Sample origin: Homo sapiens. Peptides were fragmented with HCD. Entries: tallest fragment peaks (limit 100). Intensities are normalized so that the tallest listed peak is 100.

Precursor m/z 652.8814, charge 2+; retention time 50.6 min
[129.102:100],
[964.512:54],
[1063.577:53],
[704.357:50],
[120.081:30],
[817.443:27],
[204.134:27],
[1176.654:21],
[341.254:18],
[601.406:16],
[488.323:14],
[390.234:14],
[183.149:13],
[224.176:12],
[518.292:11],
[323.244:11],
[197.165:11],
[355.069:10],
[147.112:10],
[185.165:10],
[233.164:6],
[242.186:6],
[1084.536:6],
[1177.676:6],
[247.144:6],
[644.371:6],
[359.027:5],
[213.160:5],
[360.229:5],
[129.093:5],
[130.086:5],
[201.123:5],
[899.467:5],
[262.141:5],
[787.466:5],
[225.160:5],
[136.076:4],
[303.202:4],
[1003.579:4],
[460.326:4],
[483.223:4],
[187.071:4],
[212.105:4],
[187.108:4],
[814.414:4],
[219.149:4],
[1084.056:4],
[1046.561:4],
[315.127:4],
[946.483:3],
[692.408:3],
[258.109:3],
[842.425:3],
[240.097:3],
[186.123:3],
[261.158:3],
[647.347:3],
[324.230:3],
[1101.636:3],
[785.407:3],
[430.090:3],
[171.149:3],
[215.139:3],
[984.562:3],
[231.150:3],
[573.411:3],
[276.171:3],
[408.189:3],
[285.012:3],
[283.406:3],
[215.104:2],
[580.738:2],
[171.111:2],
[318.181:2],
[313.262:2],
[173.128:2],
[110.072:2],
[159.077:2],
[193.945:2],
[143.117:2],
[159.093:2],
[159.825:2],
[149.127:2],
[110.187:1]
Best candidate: KLVFLGEQSVGK (near certain, 99%)
Error: -1.3 ppm
Bond coverage: 10 of 11
Precursor neutral mass: 1303.748 Da
Fragment assignments:
120.081 Imm-F
129.102 y1-H2O
130.086 y1-NH3
143.117 int(LG-CO)
147.112 y1
159.077 int(GE-CO)
171.111 int(LG)
185.165 int(LV-CO)
186.123 y2-H2O
187.071 int(GE)
187.108 y2-NH3
204.134 y2
213.160 int(LV)
219.149 int(VF-CO)
224.176 b2-H2O
225.160 b2-NH3
233.164 int(FL-CO)
240.097 int(EQ-H2O)
242.186 b2
247.144 int(VF)
258.109 int(EQ)
261.158 int(FL)
303.202 y3
313.262 a3
315.127 int(GEQ)
318.181 int(FLG)
323.244 b3-H2O
324.230 b3-NH3
341.254 b3
360.229 int(LVF)
390.234 y4
460.326 a4
488.323 b4
518.292 y5
573.411 a5
601.406 b5
644.371 precursor-NH3++
704.357 y7
787.466 b7
817.443 y8
964.512 y9
984.562 b9-H2O
1046.561 y10-NH3
1063.577 y10
1101.636 b10
1176.654 y11